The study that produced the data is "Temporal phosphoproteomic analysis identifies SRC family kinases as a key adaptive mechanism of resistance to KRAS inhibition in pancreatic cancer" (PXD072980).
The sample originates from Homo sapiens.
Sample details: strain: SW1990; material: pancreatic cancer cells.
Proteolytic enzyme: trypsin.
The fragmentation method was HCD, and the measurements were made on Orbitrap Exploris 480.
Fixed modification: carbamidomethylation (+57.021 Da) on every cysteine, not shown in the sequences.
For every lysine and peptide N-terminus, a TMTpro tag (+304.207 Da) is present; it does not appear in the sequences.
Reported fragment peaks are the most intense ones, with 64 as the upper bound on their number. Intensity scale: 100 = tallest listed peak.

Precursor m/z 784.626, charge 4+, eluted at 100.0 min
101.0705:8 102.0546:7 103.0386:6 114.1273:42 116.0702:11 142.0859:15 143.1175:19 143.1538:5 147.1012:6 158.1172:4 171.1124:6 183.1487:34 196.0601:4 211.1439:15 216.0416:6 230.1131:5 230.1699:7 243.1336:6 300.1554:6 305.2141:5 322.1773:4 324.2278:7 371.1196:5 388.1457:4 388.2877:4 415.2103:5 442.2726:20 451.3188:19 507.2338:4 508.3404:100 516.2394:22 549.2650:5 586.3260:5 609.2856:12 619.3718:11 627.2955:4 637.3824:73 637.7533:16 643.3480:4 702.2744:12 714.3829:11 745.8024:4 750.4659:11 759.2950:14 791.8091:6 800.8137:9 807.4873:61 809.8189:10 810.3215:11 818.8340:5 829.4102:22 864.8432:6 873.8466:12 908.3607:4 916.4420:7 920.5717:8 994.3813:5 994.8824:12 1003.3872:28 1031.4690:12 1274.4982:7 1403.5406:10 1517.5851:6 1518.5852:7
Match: HGSGADSDY(+79.97)ENTQSGDPLLGLEGK (99%)
Molecular formula: C117[13C]14H206N31[15N]4O51P; Matched intensity: 83%; Backbone bonds with an ion: 19 of 23; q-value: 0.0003; Source protein: ARF GTPase-activating protein GIT1 (GIT1, Q9Y2X7); Protein positions: 590-613; Organism: Homo sapiens; Precursor neutral mass: 3134.475 Da; Order not shown by the fragments: G2-S3, S14-D16, P17-L18
Identified fragments: 101.0705 [imm Q]; 102.0546 [imm E]; 143.1175 [int(LG-CO)]; 171.1124 [int(LG)]; 183.1487 [int(PL-CO)]; 211.1439 [int(PL)]; 216.0416 [imm Y(ph)]; 230.1131 [int(TQ)]; 243.1336 [int(LE)]; 300.1554 [int(GLE)]; 305.2141 [cleaved tag]; 322.1773 [b4 2+]; 324.2278 [int(PLL)]; 388.1457 [int(QSGD)]; 415.2103 [b6 2+]; 442.2726 [b1]; 451.3188 [y1]; 507.2338 [b8-H2O 2+]; 508.3404 [y2]; 516.2394 [b8 2+]; 586.3260 [b3]; 619.3718 [y3-H2O]; 637.3824 [y3]; 637.7533 [b9 2+]; 643.3480 [b4]; 702.2744 [b10 2+]; 714.3829 [b5]; 750.4659 [y4]; 759.2950 [b11 2+]; 800.8137 [b12-H2O 2+]; 807.4873 [y5]; 809.8189 [b12 2+]; 810.3215 [b12 2+ 13C]; 829.4102 [b6]; 864.8432 [b13-H2O 2+]; 873.8466 [b13 2+]; 908.3607 [b14-H2O 2+]; 916.4420 [b7]; 920.5717 [y6]; 994.3813 [b16-H2O 2+]; 994.8824 [b16-NH3 2+]; 1003.3872 [b16 2+]; 1031.4690 [b8]; 1274.4982 [b9]; 1403.5406 [b10]; 1517.5851 [b11]; 1518.5852 [b11 13C]